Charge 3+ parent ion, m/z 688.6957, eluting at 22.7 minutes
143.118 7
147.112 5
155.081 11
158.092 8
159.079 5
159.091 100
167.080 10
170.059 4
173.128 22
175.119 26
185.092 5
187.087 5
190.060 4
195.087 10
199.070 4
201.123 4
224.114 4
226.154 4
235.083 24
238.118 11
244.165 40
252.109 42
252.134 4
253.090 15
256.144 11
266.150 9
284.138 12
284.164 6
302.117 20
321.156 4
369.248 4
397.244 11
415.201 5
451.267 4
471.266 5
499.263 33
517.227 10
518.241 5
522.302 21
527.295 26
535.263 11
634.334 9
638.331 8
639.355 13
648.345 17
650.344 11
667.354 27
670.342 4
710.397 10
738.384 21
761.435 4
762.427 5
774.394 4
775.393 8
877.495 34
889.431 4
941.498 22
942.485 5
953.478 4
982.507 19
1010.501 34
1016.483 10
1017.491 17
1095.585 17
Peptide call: RAEAAPAATGGGIPGM(+15.99)LPWPK
Match confidence: 90%
Elemental formula: C92H146N26O26S
Monoisotopic mass: 2063.0622 Da
Share of listed intensity explained: 48%
Bonds covered: 9 of 20
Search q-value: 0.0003
Observed mass: 2063.065 Da
Annotated peaks:
  147.112 y1
  244.165 y2
  527.295 y4
  941.498 y8
  499.263 b5
  667.354 b7
  738.384 b8
  953.478 b11
  1010.501 b12
  226.154 y2-H2O
  877.495 y8-CH4SO
  471.266 a5
  639.355 a7
  710.397 a8
  982.507 a12
  302.117 PGM(+15.99) internal
  415.201 IPGM(+15.99) internal
  159.091 Imm-W

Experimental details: The digest was prepared with trypsin. The method of fragmentation was HCD.